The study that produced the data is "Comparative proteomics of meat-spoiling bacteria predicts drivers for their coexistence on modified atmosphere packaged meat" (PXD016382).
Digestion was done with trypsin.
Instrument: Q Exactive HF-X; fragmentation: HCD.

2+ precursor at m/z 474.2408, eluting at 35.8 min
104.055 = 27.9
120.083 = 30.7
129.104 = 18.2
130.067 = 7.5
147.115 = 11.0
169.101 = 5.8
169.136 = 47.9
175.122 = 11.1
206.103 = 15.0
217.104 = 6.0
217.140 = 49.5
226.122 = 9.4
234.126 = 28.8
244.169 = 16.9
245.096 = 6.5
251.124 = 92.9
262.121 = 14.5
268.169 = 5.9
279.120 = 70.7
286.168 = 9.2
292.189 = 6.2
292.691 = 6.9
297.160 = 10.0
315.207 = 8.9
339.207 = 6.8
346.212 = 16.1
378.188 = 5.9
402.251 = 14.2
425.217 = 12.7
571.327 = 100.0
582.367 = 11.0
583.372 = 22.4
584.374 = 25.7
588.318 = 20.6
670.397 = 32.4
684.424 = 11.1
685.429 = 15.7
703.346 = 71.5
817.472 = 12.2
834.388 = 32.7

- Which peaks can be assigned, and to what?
  y6 = 703.35, a2 = 217.14, y7 = 834.39, imm(M) = 104.06, y5 = 588.32, y3 = 402.25, y1 = 175.12

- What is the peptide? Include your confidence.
  IMDADNLR, 0.99
Further peaks fit a co-eluting peptide: MFVPQAQK (2+, m/z 474.76): y1 = 147.12, b2 = 279.12, y3 = 346.21, b3 = 378.19, y5 = 571.33, y6 = 670.40, y7 = 817.47